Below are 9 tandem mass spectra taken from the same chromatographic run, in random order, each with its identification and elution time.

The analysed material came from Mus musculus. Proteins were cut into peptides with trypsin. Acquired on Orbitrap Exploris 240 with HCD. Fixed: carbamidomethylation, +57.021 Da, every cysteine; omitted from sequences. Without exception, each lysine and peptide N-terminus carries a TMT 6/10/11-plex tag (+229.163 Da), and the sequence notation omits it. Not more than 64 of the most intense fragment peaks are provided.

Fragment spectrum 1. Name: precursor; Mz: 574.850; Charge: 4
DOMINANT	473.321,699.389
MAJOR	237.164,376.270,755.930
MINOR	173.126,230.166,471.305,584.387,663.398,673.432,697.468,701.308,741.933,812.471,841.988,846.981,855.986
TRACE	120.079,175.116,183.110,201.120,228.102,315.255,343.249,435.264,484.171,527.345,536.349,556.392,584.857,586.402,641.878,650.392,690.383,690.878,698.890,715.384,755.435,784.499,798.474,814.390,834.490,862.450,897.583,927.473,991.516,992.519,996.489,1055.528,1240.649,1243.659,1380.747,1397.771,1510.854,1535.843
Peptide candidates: {"LQILSLRDNDLISLPK": 0.99}
Assigned peaks:
| m/z | ion |
|---|---|
| 699.389 | b(10)^2 |
| 473.321 | y(2) |
| 755.930 | b(11)^2 |
| 237.164 | y(2)^2 |
| 376.270 | y(1) |
| 846.981 | b(13)-H2O^2 |
| 230.166 | whole tag |
| 584.387 | b(3) |
| 673.432 | y(4) |
| 471.305 | b(2) |
| 812.471 | b(12)^2 |
| 855.986 | b(13)^2 |
| 173.126 | int(LS-CO) |
| 697.468 | b(4) |
| 343.249 | b(1) |
| 584.857 | b(8)^2 |
| 784.499 | b(5) |
| 586.402 | y(3) |
| 201.120 | int(LS) |
| 690.878 | b(10)-NH3^2 |
| 641.878 | b(9)^2 |
| 527.345 | b(7)^2 |
| 1397.771 | b(10) |
| 897.583 | b(6) |
| 690.383 | b(10)-H2O^2 |
| 556.392 | a(3) |
| 1380.747 | b(10)-NH3 |
| 315.255 | a(1) |
| 183.110 | int(LS-H2O) |
| 1510.854 | b(11) |
RT (min): 98.0

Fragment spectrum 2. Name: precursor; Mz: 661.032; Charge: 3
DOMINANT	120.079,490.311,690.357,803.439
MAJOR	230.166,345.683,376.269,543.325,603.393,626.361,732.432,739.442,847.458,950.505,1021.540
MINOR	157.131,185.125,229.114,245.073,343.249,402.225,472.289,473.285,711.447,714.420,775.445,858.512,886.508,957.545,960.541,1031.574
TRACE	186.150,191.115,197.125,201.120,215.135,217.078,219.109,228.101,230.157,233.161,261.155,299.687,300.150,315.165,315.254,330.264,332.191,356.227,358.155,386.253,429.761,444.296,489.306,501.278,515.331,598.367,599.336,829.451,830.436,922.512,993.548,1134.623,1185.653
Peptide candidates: {"LEAM(ox)LFAIDEINK": 0.99}
Assigned peaks:
| m/z | ion |
|---|---|
| 690.357 | b(4) |
| 120.079 | immonium F |
| 803.439 | b(5) |
| 490.311 | y(2) |
| 543.325 | b(3) |
| 603.393 | y(3) |
| 230.166 | whole tag |
| 376.269 | y(1) |
| 847.458 | y(5) |
| 626.361 | b(4)-CH4SO |
| 1021.540 | b(7) |
| 739.442 | b(5)-CH4SO |
| 732.432 | y(4) |
| 950.505 | b(6) |
| 886.508 | b(6)-CH4SO |
| 472.289 | b(2) |
| 775.445 | a(5) |
| 245.073 | int(DE) |
| 957.545 | b(7)-CH4SO |
| 473.285 | y(2)-NH3 |
| 229.114 | int(ID) |
| 714.420 | y(4)-H2O |
| 1031.574 | y(7) |
| 157.131 | int(AI-CO) |
| 960.541 | y(6) |
| 343.249 | b(1) |
| 185.125 | int(AI) |
| 922.512 | a(6) |
| 217.078 | int(DE-CO) |
| 219.109 | int(FA) |
| 358.155 | int(IDE) |
| 191.115 | int(FA-CO) |
| 993.548 | a(7) |
| 829.451 | y(5)-H2O |
| 515.331 | a(3) |
| 300.150 | int(AID) |
| 233.161 | int(LF-CO) |
| 1185.653 | b(9)-CH4SO |
| 201.120 | int(ID-CO) |
| 261.155 | int(LF) |
| 1134.623 | b(8) |
| 830.436 | y(5)-NH3 |
| 315.254 | a(1) |
| 332.191 | int(LFA) |
| 444.296 | a(2) |
RT (min): 100.4

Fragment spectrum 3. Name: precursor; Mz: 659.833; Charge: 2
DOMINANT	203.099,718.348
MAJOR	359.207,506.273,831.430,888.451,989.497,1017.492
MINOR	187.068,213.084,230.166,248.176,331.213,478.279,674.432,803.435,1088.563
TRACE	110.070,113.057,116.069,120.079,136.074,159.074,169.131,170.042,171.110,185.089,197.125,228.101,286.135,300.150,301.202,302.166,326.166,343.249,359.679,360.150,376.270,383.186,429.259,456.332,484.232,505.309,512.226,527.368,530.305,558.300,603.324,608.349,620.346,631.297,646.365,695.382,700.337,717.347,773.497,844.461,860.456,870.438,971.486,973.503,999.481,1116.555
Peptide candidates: {"EFPDLGEVPS": 0.99}
Assigned peaks:
| m/z | ion |
|---|---|
| 203.099 | y(2) |
| 718.348 | b(4) |
| 1017.492 | b(7) |
| 506.273 | b(2) |
| 888.451 | b(6) |
| 989.497 | a(7) |
| 359.207 | b(1) |
| 831.430 | b(5) |
| 230.166 | whole tag |
| 478.279 | a(2) |
| 187.068 | int(GE) |
| 331.213 | a(1) |
| 1088.563 | a(8) |
| 213.084 | int(PD) |
| 803.435 | a(5) |
| 120.079 | immonium F |
| 603.324 | b(3) |
| 512.226 | int(PDLGE) |
| 1116.555 | b(8) |
| 169.131 | int(VP-CO) |
| 185.089 | y(2)-H2O |
| 302.166 | y(3) |
| 326.166 | int(PDL) |
| 197.125 | int(VP) |
| 171.110 | int(LG) |
| 860.456 | a(6) |
| 300.150 | int(LGE) |
| 999.481 | b(7)-H2O |
| 159.074 | int(GE-CO) |
| 700.337 | b(4)-H2O |
| 360.150 | int(FPD) |
| 383.186 | int(PDLG) |
| 870.438 | b(6)-H2O |
| 286.135 | int(DLG) |
RT (min): 91.5

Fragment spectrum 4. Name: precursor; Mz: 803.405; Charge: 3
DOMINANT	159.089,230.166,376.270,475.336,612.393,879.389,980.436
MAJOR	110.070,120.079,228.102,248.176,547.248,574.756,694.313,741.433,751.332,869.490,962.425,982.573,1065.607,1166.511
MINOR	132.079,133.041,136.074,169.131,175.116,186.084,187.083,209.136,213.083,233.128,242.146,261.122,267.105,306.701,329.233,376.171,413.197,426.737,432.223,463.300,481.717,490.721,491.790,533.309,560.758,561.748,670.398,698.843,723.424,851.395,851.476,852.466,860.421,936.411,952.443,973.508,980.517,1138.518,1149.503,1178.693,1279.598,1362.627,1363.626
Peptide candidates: {"SDDFGQTWIM(ox)IQEHVK": 0.99}
Assigned peaks:
| m/z | ion |
|---|---|
| 159.089 | immonium W |
| 376.270 | y(1) |
| 980.436 | b(7) |
| 879.389 | b(6) |
| 475.336 | y(2) |
| 230.166 | whole tag |
| 612.393 | y(3) |
| 547.248 | b(3) |
| 962.425 | b(7)-H2O |
| 110.070 | immonium H |
| 751.332 | b(5) |
| 741.433 | y(4) |
| 869.490 | y(5) |
| 1166.511 | b(8) |
| 120.079 | immonium F |
| 1065.607 | y(7)-CH4SO |
| 982.573 | y(6) |
| 694.313 | b(4) |
| 432.223 | b(2) |
| 851.395 | a(6) |
| 306.701 | y(3)^2 |
| 852.466 | y(5)-NH3 |
| 723.424 | y(4)-H2O |
| 1138.518 | a(8) |
| 426.737 | y(5)-NH3^2 |
| 1279.598 | b(9) |
| 261.122 | int(IM(ox)) |
| 1178.693 | y(8)-CH4SO |
| 952.443 | a(7) |
| 233.128 | int(IM(ox)-CO) |
| 491.790 | y(6)^2 |
| 186.084 | int(GQ) |
| 1363.626 | b(10)-CH4SO isotope |
| 1362.627 | b(10)-CH4SO |
| 267.105 | int(EH) |
| 242.146 | int(IQ) |
| 851.476 | y(5)-H2O |
RT (min): 80.9

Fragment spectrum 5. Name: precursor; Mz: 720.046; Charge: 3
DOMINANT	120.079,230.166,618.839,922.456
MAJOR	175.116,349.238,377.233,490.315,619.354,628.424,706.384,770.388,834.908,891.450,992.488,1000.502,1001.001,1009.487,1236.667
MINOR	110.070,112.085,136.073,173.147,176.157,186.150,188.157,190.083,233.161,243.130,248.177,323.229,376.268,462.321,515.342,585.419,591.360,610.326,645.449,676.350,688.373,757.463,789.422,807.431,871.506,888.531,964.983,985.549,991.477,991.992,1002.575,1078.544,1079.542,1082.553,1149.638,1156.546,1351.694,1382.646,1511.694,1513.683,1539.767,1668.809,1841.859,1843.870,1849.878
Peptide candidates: {"FLESTDSFNNELKR": 0.99}
Assigned peaks:
| m/z | ion |
|---|---|
| 230.166 | whole tag |
| 618.839 | y(8)^2 |
| 922.456 | b(6) |
| 120.079 | immonium F |
| 619.354 | b(3) |
| 175.116 | y(1) |
| 377.233 | b(1) |
| 490.315 | b(2) |
| 1009.487 | b(7) |
| 349.238 | a(1) |
| 706.384 | b(4) |
| 834.908 | y(12)^2 |
| 1236.667 | y(8) |
| 891.450 | y(13)^2 |
| 992.488 | b(7)-H2O isotope |
| 770.388 | y(11)^2 |
| 628.424 | y(3)-NH3 |
| 515.342 | y(2)-NH3 |
| 991.477 | b(7)-H2O |
| 1539.767 | y(11) |
| 985.549 | y(6)-NH3 |
| 807.431 | b(5) |
| 645.449 | y(3) |
| 1351.694 | y(9) |
| 1002.575 | y(6) |
| 871.506 | y(5)-NH3 |
| 789.422 | b(5)-H2O |
| 1149.638 | y(7) |
| 757.463 | y(4)-NH3 |
| 591.360 | a(3) |
| 323.229 | y(3)^2 |
| 610.326 | y(8)-NH3^2 |
| 688.373 | b(4)-H2O |
| 1668.809 | y(12) |
| 112.085 | immonium R-NH3 |
| 462.321 | a(2) |
| 243.130 | int(LE) |
| 888.531 | y(5) |
| 1156.546 | b(8) |
| 1513.683 | b(11) |
| 676.350 | y(9)^2 |
RT (min): 65.2

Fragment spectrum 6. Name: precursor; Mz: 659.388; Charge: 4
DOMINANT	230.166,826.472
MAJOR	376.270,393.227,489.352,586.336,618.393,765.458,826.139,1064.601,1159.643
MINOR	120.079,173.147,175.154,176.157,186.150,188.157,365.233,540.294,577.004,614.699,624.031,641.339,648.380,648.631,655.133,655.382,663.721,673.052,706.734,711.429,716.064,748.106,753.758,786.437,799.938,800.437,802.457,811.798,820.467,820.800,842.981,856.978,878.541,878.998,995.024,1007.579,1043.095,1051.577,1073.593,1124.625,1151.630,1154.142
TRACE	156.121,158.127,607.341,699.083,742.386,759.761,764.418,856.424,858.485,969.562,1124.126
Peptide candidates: {"YFTTNKKGEIFELK": 0.99}
Assigned peaks:
| m/z | ion |
|---|---|
| 230.166 | whole tag |
| 586.336 | b(9)^3 |
| 765.458 | y(4) |
| 489.352 | y(2) |
| 376.270 | y(1) |
| 618.393 | y(3) |
| 1064.601 | y(7) |
| 393.227 | b(1) |
| 878.541 | y(5) |
| 716.064 | b(12)^3 |
| 540.294 | b(2) |
| 748.106 | y(13)^3 |
| 878.998 | b(9)^2 |
| 673.052 | b(11)^3 |
| 365.233 | a(1) |
| 624.031 | b(10)^3 |
| 1073.593 | b(12)^2 |
| 641.339 | b(3) |
| 655.133 | parent-NH3^4 |
| 753.758 | b(13)^3 |
| 120.079 | immonium F |
| 711.429 | y(8)^2 |
| 1007.579 | y(6) |
| 655.382 | parent-NH3^4 isotope |
| 699.083 | y(12)^3 |
| 856.424 | b(5) |
| 607.341 | b(6)^2 |
| 742.386 | b(4) |
RT (min): 68.7

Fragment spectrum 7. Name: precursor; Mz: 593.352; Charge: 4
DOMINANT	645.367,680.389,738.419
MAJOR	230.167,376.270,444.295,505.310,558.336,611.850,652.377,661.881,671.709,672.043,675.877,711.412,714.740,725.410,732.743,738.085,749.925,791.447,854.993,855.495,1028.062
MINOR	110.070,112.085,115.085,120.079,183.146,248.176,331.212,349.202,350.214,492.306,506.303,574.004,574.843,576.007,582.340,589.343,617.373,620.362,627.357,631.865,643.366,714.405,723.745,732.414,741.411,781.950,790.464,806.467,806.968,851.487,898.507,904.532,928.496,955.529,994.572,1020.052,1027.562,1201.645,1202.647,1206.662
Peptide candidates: {"TINSPLRPNQVIRFEK": 0.90}
Assigned peaks:
| m/z | ion |
|---|---|
| 680.389 | y(9)^2 |
| 645.367 | b(4) |
| 230.167 | whole tag |
| 675.877 | b(10)^2 |
| 652.377 | y(3) |
| 558.336 | b(3) |
| 376.270 | y(1) |
| 855.495 | b(6) |
| 611.850 | b(9)^2 |
| 505.310 | y(2) |
| 791.447 | y(4)-NH3 |
| 444.295 | b(2) |
| 749.925 | y(10)-NH3^2 |
| 725.410 | b(11)^2 |
| 854.993 | y(12)-NH3^2 |
| 120.079 | immonium F |
| 506.303 | b(7)^2 |
| 617.373 | a(4) |
| 627.357 | b(4)-H2O |
| 806.968 | y(11)-NH3^2 isotope |
| 331.212 | b(1) |
| 904.532 | y(5)-NH3 |
| 806.467 | y(11)-NH3^2 |
| 112.085 | immonium R-NH3 |
| 631.865 | y(8)^2 |
| 574.843 | y(7)^2 |
| 781.950 | b(12)^2 |
| 955.529 | y(14)-NH3^2 |
| 851.487 | b(13)-NH3^2 |
| 898.507 | y(13)-NH3^2 |
| 790.464 | y(4)-H2O |
| 994.572 | b(7)-NH3 |
| 576.007 | y(12)^3 |
RT (min): 58.2

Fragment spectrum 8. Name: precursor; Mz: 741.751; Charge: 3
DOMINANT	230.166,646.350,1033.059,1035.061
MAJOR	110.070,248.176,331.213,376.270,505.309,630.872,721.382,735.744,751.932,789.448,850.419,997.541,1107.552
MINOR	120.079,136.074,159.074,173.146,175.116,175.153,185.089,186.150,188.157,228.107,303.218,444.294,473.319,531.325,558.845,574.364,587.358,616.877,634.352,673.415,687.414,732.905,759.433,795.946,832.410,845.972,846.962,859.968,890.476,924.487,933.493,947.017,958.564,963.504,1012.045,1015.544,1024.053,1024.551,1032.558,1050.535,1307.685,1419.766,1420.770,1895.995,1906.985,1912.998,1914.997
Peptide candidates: {"TLSDLKGSIESEEK": 0.99}
Assigned peaks:
| m/z | ion |
|---|---|
| 230.166 | whole tag |
| 646.350 | b(4) |
| 789.448 | y(10)^2 |
| 376.270 | y(1) |
| 1107.552 | y(8) |
| 721.382 | y(4) |
| 331.213 | b(1) |
| 850.419 | y(5) |
| 630.872 | b(8)^2 |
| 505.309 | y(2) |
| 735.744 | parent-H2O^3 |
| 751.932 | b(10)^2 |
| 890.476 | y(12)^2 |
| 558.845 | b(6)^2 |
| 444.294 | b(2) |
| 924.487 | b(13)^2 |
| 963.504 | y(6) |
| 947.017 | y(13)^2 |
| 1050.535 | y(7) |
| 303.218 | a(1) |
| 859.968 | b(12)^2 |
| 587.358 | b(7)^2 |
| 634.352 | y(3) |
| 531.325 | b(3) |
| 759.433 | b(5) |
| 732.905 | y(9)^2 |
| 846.962 | y(11)^2 |
| 687.414 | b(9)^2 |
| 832.410 | y(5)-H2O |
RT (min): 67.2

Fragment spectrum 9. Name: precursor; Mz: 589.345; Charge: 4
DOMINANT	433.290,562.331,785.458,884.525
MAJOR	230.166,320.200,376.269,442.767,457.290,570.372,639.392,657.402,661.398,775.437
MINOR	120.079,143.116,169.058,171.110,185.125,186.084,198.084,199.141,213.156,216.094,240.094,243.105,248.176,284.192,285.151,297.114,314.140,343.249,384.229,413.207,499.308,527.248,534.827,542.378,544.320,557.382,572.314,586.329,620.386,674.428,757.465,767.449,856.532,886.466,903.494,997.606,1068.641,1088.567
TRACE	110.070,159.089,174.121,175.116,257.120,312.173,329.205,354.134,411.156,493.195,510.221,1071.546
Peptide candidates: {"INISQVIAVVGQQNVEGK": 0.99}
Assigned peaks:
| m/z | ion |
|---|---|
| 785.458 | b(5) |
| 562.331 | y(3) |
| 433.290 | y(2) |
| 884.525 | b(6) |
| 457.290 | b(2) |
| 570.372 | b(3) |
| 657.402 | b(4) |
| 639.392 | b(4)-H2O |
| 661.398 | y(4) |
| 775.437 | y(5) |
| 376.269 | y(1) |
| 230.166 | whole tag |
| 544.320 | y(3)-H2O |
| 767.449 | b(5)-H2O |
| 186.084 | int(GQ) |
| 542.378 | a(3) |
| 185.125 | int(IA) |
| 1068.641 | b(8) |
| 284.192 | int(VIA) |
| 143.116 | int(AV-CO) |
| 903.494 | y(6) |
| 757.465 | a(5) |
| 886.466 | y(6)-NH3 |
| 171.110 | int(AV) |
| 343.249 | b(1) |
| 285.151 | int(VGQ) |
| 997.606 | b(7) |
| 1088.567 | y(8) |
| 198.084 | int(SQ-H2O) |
| 243.105 | int(QN) |
| 314.140 | int(GQQ) |
| 856.532 | a(6) |
| 213.156 | int(VI) |
| 199.141 | int(VV) |
| 216.094 | int(SQ) |
| 413.207 | int(VGQQ) |
| 257.120 | int(QQ) |
| 1071.546 | y(8)-NH3 |
RT (min): 104.1